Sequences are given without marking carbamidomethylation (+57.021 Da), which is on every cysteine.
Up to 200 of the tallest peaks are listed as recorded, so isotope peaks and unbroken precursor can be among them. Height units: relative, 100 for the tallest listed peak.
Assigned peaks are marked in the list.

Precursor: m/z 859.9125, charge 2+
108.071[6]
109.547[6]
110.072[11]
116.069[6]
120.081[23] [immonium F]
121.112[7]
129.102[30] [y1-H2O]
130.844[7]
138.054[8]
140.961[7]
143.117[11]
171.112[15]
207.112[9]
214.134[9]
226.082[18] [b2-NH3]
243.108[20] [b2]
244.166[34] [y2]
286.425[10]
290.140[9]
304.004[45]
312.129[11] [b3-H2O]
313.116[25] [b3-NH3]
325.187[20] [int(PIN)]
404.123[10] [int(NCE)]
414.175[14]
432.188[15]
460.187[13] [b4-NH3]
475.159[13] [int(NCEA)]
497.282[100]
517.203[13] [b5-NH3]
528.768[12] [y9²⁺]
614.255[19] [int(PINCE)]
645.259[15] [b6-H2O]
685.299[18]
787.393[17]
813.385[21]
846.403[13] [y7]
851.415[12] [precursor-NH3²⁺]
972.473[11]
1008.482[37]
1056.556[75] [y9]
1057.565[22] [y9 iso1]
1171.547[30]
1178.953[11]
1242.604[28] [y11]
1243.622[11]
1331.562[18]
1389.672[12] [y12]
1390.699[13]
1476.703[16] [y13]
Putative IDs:
1. QNSFGEPINCEAKPK, 90%
Mods: only the fixed ones
Error: +0.6 ppm
Explained intensity: 49%
Bonds covered: 6 of 14
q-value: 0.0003
From protein: Uncharacterized protein (HCBAA847_0742, A0AAI8QGP9)
Precursor neutral mass: 1717.810 Da
Residues the ladder does not order: Q1-N2, G5-E6, P7-I8, N9-K13, P14-K15

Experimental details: The specimen is from Helicobacter cinaedi CCUG 18818 = ATCC BAA-847. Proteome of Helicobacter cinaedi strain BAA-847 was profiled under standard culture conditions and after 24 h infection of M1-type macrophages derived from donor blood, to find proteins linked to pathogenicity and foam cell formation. Sample details: strain: ATCC BAA-847. Proteins were proteolysed with trypsin. Measurements were performed with Q Exactive HF as the instrument.